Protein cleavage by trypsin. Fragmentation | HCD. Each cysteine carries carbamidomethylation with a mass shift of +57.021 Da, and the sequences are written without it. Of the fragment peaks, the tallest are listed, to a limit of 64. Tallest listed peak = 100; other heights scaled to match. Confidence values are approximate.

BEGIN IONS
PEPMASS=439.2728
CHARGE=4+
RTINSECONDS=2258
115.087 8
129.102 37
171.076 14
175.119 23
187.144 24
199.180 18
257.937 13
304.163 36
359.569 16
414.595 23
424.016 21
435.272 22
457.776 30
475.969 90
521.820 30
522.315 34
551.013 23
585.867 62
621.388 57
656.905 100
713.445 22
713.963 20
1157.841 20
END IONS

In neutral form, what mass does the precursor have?
The expression (m/z − 1.00728) × 4 evaluates to 1753.062 Da.

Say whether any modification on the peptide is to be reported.
No reportable modification.

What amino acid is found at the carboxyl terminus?
R, that is, arginine.

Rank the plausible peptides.
#1 NTIIAAKKVLRLEER, probability 99%

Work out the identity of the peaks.
y1 at 175.119, y2 at 304.163, y7++ at 457.776, y8++ at 521.820, y9++ at 585.867, y10++ at 621.388, y10+++ at 414.595, y11++ at 656.905, y12++ at 713.445, y12+++ at 475.969